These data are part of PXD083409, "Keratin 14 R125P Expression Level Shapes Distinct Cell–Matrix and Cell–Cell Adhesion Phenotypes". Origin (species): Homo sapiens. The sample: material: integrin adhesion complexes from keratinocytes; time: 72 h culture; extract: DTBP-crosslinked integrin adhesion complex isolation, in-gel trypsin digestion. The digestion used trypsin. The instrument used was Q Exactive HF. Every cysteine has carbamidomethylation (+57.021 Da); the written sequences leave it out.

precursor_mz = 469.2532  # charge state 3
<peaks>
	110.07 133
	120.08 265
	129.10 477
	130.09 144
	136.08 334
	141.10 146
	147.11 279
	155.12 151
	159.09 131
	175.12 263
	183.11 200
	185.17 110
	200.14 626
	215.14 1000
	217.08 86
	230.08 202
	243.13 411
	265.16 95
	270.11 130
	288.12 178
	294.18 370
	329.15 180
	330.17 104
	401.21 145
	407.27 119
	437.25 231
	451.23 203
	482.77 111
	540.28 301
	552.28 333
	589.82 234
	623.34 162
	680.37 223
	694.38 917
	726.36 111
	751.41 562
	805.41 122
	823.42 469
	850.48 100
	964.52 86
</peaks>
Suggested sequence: NLVDNVAKDYVR
Match confidence: 99%
PTMs: none
Molecular formula: C61H100N18O20
Calculated mass: 1404.7361 Da
Mass error: +1.2 ppm
Intensity explained: 34%
Protein match: GTP-binding protein 4 (GTPBP4, Q9BZE4)
Location: 104-115
Taxon: Homo sapiens
Precursor neutral mass: 1404.738 Da
Residues whose order the peaks leave open: N1-L2, Y10-V11
Assigned peaks: 175.12 is y1 | 437.25 is y3 | 552.28 is y4 | 680.37 is y5 | 751.41 is y6 | 850.48 is y7 | 964.52 is y8 | 482.77 is y8^2 | 540.28 is y9^2 | 589.82 is y10^2 | 200.14 is a2 | 329.15 is VDN internal | 136.08 is Imm-Y